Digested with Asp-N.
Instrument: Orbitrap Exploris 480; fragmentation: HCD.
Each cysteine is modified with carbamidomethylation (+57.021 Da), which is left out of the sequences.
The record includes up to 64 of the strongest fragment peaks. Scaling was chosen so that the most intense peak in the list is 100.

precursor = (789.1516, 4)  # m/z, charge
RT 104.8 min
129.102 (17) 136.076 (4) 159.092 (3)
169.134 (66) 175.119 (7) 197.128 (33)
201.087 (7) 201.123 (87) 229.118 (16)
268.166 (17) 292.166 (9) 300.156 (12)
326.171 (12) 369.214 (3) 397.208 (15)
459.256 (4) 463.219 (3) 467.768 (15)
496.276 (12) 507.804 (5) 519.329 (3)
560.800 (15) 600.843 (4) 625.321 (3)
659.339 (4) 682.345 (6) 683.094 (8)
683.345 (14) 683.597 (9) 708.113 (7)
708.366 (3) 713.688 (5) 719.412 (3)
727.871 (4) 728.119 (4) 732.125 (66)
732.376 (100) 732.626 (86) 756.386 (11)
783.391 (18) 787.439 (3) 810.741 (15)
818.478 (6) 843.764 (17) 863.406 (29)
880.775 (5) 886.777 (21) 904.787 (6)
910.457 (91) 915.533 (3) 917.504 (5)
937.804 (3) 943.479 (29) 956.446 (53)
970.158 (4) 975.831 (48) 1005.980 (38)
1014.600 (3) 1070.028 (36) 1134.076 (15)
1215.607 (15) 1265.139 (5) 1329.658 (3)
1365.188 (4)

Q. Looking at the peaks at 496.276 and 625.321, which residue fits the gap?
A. Gap: 129.045 | Match: glutamate (E) | Residue mass: 129.043

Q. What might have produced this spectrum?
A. DLPVAEVYKKVWCTTNEGEPMRIVYR - very strong, 99%

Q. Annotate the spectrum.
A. 136.076 Y immonium, 159.092 W immonium, 169.134 PV-CO internal, 175.119 y(1), 197.128 PV internal, 201.087 AE internal, 201.123 a(2), 229.118 b(2), 268.166 PVA internal, 292.166 YK internal, 300.156 VAE internal, 326.171 b(3), 397.208 PVAE internal, 459.256 y(7)-NH3^2, 463.219 AEVY internal, 467.768 y(7)^2, 496.276 b(5), 519.329 VYKK internal, 560.800 y(9)^2, 625.321 b(6), 659.339 PVAEVY internal, 682.345 y(11)^2, 713.688 y(17)^3, 732.125 y(24)^4, 732.376 y(24)^4 iso1, 732.626 y(24)^4 iso2, 756.386 y(18)^3, 783.391 y(13)^2, 810.741 y(19)^3, 843.764 y(20)^3, 863.406 y(14)^2, 886.777 y(21)^3, 910.457 y(22)^3, 917.504 y(7)-NH3, 943.479 y(23)^3, 956.446 y(15)^2, 975.831 y(24)^3, 1005.980 y(16)^2, 1070.028 y(17)^2, 1134.076 y(18)^2, 1215.607 y(19)^2, 1265.139 y(20)^2, 1329.658 y(21)^2, 1365.188 y(22)^2